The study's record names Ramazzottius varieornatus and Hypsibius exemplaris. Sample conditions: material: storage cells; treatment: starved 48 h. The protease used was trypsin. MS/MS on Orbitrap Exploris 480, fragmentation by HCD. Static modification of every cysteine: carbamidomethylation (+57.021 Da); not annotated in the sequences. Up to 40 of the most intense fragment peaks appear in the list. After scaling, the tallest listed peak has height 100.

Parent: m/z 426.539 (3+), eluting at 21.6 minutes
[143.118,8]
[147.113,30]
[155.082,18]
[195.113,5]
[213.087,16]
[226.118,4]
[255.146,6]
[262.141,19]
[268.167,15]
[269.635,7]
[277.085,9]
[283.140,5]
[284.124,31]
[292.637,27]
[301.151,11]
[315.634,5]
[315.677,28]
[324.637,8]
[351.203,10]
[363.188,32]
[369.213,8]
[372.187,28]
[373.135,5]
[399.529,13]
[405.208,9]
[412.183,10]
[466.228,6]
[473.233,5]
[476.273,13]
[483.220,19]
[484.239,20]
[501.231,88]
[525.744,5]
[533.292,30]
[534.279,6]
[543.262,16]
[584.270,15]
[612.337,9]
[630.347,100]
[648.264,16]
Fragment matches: 147.113 y(1) +K, 262.141 y(2) +D, 363.188 y(3) +T, 476.273 y(4) +L, 533.292 y(5) +G, 630.347 y(6) +P, 315.677 y(6)++, 301.151 b(3) +KGD, 372.187 b(4) +A, 501.231 b(5) +E, 648.264 b(6) +M(+15.99), 324.637 b(6)++, 612.337 y(6)-H2O, 283.140 b(3)-H2O, 284.124 b(3)-NH3, 483.220 b(5)-H2O, 584.270 b(6)-CH4SO, 315.634 b(6)-H2O++, 473.233 a(5), 405.208 precursor-CH4SO+++, 155.082 internal PG, 268.167 internal PGL, 277.085 internal EM(+15.99), 369.213 internal PGLT, 373.135 internal GDAE, 484.239 internal PGLTD
Suggested sequence: KGDAEM(+15.99)PGLTDK - 0.99
Protein match: Small ribosomal subunit protein eS6 (RvY_15604-1, A0A1D1VVH8); Location: 116-127; Organism: Ramazzottius varieornatus; Residues the ladder does not order: K1-D3